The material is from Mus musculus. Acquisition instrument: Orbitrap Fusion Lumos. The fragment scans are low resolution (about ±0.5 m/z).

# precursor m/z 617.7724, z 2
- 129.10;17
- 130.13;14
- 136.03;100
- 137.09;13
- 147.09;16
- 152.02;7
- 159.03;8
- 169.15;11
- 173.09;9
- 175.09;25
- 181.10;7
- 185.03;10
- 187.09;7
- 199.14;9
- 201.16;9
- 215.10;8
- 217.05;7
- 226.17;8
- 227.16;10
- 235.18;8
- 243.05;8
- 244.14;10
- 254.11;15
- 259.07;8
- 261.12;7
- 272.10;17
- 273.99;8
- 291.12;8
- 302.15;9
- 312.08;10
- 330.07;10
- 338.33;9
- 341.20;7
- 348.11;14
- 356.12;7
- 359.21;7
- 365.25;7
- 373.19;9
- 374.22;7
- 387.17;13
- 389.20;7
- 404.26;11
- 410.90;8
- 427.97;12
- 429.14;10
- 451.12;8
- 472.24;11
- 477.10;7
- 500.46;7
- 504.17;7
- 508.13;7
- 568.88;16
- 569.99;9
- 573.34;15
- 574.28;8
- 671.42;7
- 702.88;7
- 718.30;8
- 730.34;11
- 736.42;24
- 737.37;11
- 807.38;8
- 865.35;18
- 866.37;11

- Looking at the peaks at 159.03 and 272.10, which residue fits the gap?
  The observed gap, 113.07, agrees with the residue mass of leucine or isoleucine (L/I), 113.08.

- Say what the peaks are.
  - imm Y, 136.03
- b2, 159.03
- y1, 175.09
- a3 or y2-H3PO4, 244.14
- b3-H2O, 254.11
- b3, 272.10
- y3-H3PO4 or a4, 373.19
- y4-H3PO4, 472.24
- p-H3PO4++, 568.88
- y5-H3PO4, 573.34
- y5, 671.42
- y7-H3PO4, 865.35
- y7-H3PO4 isotope, 866.37

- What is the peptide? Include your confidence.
  GTIEYTVES[Phospho]R (99%)

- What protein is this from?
  Oxidation resistance protein 1 (Oxr1, Q4KMM3), residues 96 to 105.